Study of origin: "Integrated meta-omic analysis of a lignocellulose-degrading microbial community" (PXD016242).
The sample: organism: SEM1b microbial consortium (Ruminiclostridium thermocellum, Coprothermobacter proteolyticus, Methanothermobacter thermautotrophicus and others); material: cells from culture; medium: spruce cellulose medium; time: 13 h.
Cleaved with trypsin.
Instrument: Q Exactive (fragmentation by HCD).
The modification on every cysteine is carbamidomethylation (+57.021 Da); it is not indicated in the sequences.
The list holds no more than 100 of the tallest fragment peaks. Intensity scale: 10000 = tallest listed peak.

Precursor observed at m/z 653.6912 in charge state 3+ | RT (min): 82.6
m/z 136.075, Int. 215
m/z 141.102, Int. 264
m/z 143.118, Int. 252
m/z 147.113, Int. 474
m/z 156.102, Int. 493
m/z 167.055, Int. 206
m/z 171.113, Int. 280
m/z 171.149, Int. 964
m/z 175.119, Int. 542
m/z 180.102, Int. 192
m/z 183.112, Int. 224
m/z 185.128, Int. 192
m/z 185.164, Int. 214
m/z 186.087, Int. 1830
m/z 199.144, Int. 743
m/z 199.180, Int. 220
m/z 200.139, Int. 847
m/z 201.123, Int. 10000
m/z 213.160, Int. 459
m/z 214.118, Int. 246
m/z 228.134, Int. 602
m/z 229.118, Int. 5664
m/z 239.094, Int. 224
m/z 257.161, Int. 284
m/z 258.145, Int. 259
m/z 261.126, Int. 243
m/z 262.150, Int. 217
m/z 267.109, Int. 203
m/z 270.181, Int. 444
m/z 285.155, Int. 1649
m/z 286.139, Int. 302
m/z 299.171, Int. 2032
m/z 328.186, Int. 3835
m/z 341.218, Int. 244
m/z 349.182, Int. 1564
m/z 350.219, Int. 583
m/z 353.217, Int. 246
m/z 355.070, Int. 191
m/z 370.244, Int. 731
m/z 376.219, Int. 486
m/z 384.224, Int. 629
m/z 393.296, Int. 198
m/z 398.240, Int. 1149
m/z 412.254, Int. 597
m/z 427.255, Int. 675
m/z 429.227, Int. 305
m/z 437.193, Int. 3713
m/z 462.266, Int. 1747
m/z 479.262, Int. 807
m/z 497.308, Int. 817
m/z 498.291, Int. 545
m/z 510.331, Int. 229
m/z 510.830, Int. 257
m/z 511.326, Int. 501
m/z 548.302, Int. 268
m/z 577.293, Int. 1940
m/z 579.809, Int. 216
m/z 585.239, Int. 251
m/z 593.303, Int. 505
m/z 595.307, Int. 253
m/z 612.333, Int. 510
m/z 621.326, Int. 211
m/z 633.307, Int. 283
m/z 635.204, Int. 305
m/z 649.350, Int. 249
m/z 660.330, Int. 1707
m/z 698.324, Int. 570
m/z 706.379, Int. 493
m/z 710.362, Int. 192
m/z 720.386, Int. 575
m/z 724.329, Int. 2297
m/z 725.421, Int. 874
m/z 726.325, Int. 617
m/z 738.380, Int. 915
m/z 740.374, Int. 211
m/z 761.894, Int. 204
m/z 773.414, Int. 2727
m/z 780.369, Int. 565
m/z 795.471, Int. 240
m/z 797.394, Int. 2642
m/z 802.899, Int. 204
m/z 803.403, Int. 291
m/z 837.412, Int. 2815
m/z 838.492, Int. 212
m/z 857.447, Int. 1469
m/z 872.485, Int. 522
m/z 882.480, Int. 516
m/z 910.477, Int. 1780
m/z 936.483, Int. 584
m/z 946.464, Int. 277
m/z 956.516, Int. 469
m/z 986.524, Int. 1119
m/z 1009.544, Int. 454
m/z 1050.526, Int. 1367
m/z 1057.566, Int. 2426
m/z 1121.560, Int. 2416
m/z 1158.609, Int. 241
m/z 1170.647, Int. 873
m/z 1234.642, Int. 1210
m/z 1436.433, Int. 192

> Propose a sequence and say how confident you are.
* DIVVANIIANVIM[Oxidation]DISSR 99%

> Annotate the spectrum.
201.123 is a2, 229.118 is b2, 328.186 is b3, 837.412 is y7, 773.414 is y7-CH4SO, 1121.560 is y10, 724.329 is y6, 299.171 is internal ANI, 577.293 is y5, 186.087 is internal AN, 462.266 is y4, 660.330 is y6-CH4SO, 285.155 is internal VAN, 349.182 is y3, 1050.526 is y9, 1234.642 is y11, 398.240 is internal VANI, 986.524 is y9-CH4SO, 171.149 is internal VV-CO, 725.421 is b7, 1170.647 is y11-CH4SO, 200.139 is internal NI-CO, 199.144 is internal VV, 427.255 is b4, 384.224 is internal VVAN, 228.134 is internal NI, 412.254 is internal ANII, 936.483 is y8, 498.291 is b5, 175.119 is y1, 872.485 is y8-CH4SO, 612.333 is b6, 270.181 is internal VVA, 171.113 is internal VA, 595.307 is b6-NH3, 143.118 is internal VA-CO, 214.118 is internal NV, 341.218 is internal NII, 261.126 is internal IM[Oxidation], 262.150 is y2, 185.128 is internal IA
Likely interfering peptide: VIHENFGIVEGLM[Oxidation]TTVHATTATQK, 4+, precursor 654.09. Ions: 147.113 is y1, 213.160 is b2, 350.219 is b3, 376.219 is y3, 479.262 is b4, 548.302 is y5, 593.303 is b5, 649.350 is y6, 720.386 is y7, 740.374 is b6, 797.394 is b7, 857.447 is y8, 910.477 is b8, 956.516 is y9, 1009.544 is b9, 1057.566 is y10, 1158.609 is y11